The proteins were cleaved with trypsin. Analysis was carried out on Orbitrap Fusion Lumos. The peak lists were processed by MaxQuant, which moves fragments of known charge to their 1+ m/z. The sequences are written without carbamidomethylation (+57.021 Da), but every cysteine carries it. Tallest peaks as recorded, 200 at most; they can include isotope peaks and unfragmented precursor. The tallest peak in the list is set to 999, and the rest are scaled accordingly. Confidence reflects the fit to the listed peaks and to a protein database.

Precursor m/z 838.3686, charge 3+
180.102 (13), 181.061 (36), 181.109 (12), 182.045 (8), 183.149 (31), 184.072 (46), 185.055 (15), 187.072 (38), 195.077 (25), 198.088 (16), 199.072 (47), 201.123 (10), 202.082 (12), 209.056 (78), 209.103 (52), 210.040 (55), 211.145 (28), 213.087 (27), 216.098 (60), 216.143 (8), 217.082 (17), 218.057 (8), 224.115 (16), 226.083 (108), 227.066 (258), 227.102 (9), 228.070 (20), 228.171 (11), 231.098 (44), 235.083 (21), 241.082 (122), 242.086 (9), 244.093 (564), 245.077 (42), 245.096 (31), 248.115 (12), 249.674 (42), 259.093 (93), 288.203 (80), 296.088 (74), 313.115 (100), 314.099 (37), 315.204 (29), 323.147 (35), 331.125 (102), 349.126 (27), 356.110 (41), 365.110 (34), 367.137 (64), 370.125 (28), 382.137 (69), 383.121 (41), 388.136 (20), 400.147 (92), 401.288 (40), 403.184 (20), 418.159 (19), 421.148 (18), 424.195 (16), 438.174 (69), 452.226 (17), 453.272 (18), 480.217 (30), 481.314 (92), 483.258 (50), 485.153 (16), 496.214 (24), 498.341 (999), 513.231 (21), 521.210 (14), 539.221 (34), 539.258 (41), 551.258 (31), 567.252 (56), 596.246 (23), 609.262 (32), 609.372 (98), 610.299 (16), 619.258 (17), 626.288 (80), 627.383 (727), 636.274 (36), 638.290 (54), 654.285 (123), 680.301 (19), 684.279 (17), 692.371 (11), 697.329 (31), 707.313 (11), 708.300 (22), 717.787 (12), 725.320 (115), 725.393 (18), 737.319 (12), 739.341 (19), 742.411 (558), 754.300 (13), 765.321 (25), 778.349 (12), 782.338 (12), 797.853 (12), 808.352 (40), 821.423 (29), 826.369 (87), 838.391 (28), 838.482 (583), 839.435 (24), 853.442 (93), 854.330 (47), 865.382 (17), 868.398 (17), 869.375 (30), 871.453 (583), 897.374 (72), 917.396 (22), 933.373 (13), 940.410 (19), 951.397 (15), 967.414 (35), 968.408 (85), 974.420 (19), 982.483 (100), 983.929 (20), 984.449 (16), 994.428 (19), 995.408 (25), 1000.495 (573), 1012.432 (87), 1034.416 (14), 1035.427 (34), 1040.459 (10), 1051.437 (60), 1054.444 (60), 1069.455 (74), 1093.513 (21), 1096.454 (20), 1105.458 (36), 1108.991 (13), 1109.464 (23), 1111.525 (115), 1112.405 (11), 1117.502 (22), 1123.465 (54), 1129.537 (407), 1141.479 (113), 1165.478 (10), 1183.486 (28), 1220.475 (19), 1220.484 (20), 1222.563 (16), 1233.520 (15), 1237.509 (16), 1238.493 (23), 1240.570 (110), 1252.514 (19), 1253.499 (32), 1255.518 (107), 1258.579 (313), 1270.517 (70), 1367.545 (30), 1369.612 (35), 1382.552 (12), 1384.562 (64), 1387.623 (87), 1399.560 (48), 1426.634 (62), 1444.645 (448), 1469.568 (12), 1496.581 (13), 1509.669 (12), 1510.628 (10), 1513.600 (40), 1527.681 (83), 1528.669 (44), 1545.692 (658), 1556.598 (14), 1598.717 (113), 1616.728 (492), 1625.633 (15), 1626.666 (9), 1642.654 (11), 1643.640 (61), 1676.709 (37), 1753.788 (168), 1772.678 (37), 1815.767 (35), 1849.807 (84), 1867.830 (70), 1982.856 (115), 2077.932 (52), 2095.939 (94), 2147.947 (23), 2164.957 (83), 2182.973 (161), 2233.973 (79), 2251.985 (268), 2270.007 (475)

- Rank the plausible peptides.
  DQSSIDNHATGEEEEEDEPLLR
How sure: confident, 99%

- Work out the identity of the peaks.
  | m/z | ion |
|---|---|
| 498.34 | y4 |
| 627.38 | y5 |
| 1545.69 | y13 |
| 871.45 | y7 |
| 1000.50 | y8 |
| 244.09 | b2 |
| 742.41 | y6 |
| 1616.73 | y14 |
| 2270.01 | y20 |
| 1444.65 | y12 |
| 1129.54 | y9 |
| 1258.58 | y10 |
| 2251.99 | y20-H2O |
| 227.07 | b2-NH3 |
| 1753.79 | y15 |
| 2182.97 | y19 |
| 241.08 | EE-H2O internal |
| 1982.86 | y17 |
| 1111.53 | y9-H2O |
| 1598.72 | y14-H2O |
| 1240.57 | y10-H2O |
| 226.08 | b2-H2O |
| 1255.52 | b12 |
| 331.13 | b3 |
| 982.48 | y8-H2O |
| 313.12 | b3-H2O |
| 609.37 | y5-H2O |
| 2095.94 | y18 |
| 259.09 | EE internal |
| 853.44 | y7-H2O |
| 400.15 | b4-H2O |
| 481.31 | y4-NH3 |
| 1387.62 | y11 |
| 968.41 | b9 |
| 1849.81 | y16-H2O |
| 1527.68 | y13-H2O |
| 2164.96 | y19-H2O |
| 288.20 | y2 |
| 1069.46 | b10 |
| 897.37 | b8 |
| 1867.83 | y16 |
| 438.17 | DNHA internal |
| 367.14 | DNH internal |
| 1384.56 | b13 |
| 1426.63 | y12-H2O |
| 216.10 | a2 |
| 1051.44 | b10-H2O |
| 209.10 | HA internal |
| 2077.93 | y18-H2O |
| 231.10 | EE-CO internal |
| 245.08 | ED internal |
| 249.67 | y4++ |
| 1513.60 | b14 |
| 401.29 | y3 |
| 187.07 | GE internal |
| 314.10 | b3-NH3 |
| 1369.61 | y11-H2O |
| 323.15 | NHA internal |
| 245.10 | b2 M+1 |
| 183.15 | PL-CO internal |
| 869.38 | a8 |
| 1367.55 | b13-NH3 |
| 480.22 | IDNH internal |
| 370.13 | EEE-H2O internal |
| 211.15 | PL internal |
| 1238.49 | b12-NH3 |
| 513.23 | b5-H2O |
| 403.18 | SSID internal |
| 388.14 | EEE internal |
| 228.07 | b2-NH3 M+1 |
| 940.41 | a9 |
| 418.16 | b4 |
| 453.27 | EPLL internal |
| 217.08 | ED-CO internal |
| 868.40 | y15-H2O++ |
| 619.26 | b12-H2O++ |
| 424.20 | NHAT internal |
| 1237.51 | b12-H2O |
| 1625.63 | b15-NH3 |
| 1496.58 | b14-NH3 |
| 181.11 | HA-CO internal |
| 1642.65 | b15 |
| 201.12 | SI internal |
| 242.09 | EE-H2O internal M+1 |
| 227.10 | EP internal |

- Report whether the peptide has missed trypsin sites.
  No, none.